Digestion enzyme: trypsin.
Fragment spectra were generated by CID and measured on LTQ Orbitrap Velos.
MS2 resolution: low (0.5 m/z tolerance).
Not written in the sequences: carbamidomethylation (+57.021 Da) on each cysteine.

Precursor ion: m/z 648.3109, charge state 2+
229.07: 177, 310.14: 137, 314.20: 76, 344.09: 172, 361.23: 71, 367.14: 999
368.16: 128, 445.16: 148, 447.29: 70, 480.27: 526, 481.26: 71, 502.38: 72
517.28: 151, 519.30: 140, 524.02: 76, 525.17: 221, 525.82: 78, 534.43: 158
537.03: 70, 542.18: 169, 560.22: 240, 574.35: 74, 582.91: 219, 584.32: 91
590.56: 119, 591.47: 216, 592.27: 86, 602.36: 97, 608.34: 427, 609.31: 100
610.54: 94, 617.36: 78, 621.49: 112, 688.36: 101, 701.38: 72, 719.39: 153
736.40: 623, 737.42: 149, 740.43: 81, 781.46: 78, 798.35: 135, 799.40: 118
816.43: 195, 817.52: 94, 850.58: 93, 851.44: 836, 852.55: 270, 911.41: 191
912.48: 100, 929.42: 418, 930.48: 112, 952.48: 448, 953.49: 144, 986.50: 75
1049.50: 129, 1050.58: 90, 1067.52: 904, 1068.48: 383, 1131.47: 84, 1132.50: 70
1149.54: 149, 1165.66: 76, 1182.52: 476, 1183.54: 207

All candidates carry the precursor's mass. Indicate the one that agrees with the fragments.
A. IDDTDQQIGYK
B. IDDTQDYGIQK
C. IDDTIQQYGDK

Answer A: IDDTDQQIGYK.

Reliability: 99%
Matched peaks:
- 229.07: b(2)
- 310.14: y(2)
- 344.09: b(3)
- 367.14: y(3)
- 368.16: y(3) isotope
- 445.16: b(4)
- 480.27: y(4)
- 481.26: y(4) isotope
- 534.43: y(9)(2+)
- 542.18: b(5)-H2O
- 560.22: b(5)
- 608.34: y(5)
- 609.31: y(5) isotope
- 688.36: b(6)
- 719.39: y(6)-NH3
- 736.40: y(6)
- 737.42: y(6) isotope
- 798.35: b(7)-H2O
- 816.43: b(7)
- 817.52: b(7) isotope
- 851.44: y(7)
- 852.55: y(7) isotope
- 911.41: b(8)-H2O
- 912.48: b(8)-H2O isotope
- 929.42: b(8)
- 930.48: b(8) isotope
- 952.48: y(8)
- 953.49: y(8) isotope
- 986.50: b(9)
- 1049.50: y(9)-H2O
- 1050.58: y(9)-H2O isotope
- 1067.52: y(9)
- 1068.48: y(9) isotope
- 1131.47: b(10)-H2O
- 1149.54: b(10)
- 1182.52: y(10)
- 1183.54: y(10) isotope